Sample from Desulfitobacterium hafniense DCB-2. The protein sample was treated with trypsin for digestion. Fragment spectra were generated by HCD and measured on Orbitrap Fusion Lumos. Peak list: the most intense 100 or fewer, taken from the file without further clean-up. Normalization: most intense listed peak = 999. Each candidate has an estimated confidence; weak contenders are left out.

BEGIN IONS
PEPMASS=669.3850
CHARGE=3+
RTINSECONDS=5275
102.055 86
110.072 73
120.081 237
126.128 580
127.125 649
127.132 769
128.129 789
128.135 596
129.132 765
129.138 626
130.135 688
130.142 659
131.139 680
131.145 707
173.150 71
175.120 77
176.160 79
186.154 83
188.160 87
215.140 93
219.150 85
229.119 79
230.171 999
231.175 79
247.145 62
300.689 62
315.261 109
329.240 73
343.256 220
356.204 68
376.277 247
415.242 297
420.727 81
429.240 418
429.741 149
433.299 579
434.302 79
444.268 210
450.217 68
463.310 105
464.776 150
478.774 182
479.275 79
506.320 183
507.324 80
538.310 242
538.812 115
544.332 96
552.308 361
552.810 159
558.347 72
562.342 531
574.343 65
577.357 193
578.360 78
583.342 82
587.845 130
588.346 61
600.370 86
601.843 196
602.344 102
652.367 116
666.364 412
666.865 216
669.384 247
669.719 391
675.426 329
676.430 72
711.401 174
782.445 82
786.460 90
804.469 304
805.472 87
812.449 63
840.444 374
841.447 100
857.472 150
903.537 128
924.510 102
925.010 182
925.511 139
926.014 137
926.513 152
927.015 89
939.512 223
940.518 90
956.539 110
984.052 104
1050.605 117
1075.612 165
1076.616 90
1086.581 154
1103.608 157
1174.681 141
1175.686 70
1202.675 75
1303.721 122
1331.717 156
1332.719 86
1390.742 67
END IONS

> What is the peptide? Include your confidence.
[+229.1629]-VDRQEVFVELEGK[+229.1629] (prob. 99%)

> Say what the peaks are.
- 102.06: imm. E
- 120.08: imm. F
- 126.13: reporter
- 127.13: reporter
- 127.13: reporter
- 128.13: reporter
- 128.14: reporter
- 129.13: reporter
- 129.14: reporter
- 130.14: reporter
- 130.14: reporter
- 131.14: reporter
- 131.15: reporter
- 219.15: internal VF-CO
- 229.12: internal EV
- 230.17: cleaved tag
- 231.18: cleaved tag isotope
- 247.15: internal VF
- 300.69: b3^2+
- 329.24: b1
- 356.20: b4-NH3^2+
- 376.28: y1
- 420.73: b5-NH3^2+
- 429.24: b5^2+
- 429.74: b5^2+ isotope
- 433.30: y2
- 434.30: y2 isotope
- 444.27: b2
- 478.77: b6^2+
- 479.28: b6^2+ isotope
- 544.33: y3-H2O
- 552.31: b7^2+
- 552.81: b7^2+ isotope
- 562.34: y3
- 583.34: b3-NH3
- 600.37: b3
- 601.84: b8^2+
- 602.34: b8^2+ isotope
- 666.36: b9^2+
- 666.87: b9^2+ isotope
- 669.38: p^3+
- 669.72: p^3+ isotope
- 675.43: y4
- 676.43: y4 isotope
- 711.40: b4-NH3
- 786.46: y5-H2O
- 804.47: y5
- 805.47: y5 isotope
- 840.44: b5-NH3
- 841.45: b5-NH3 isotope
- 857.47: b5
- 903.54: y6
- 939.51: b6-NH3
- 940.52: b6-NH3 isotope
- 956.54: b6
- 1050.61: y7
- 1075.61: a7
- 1076.62: a7 isotope
- 1086.58: b7-NH3
- 1103.61: b7
- 1174.68: a8
- 1175.69: a8 isotope
- 1202.68: b8
- 1303.72: a9
- 1331.72: b9
- 1332.72: b9 isotope

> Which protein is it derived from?
Anti-sigma factor antagonist (Dhaf_4431, B8FVN4), residues 7 to 19.

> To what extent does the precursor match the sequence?
The mass error is +4.1 ppm, as the calculated m/z is 669.3823.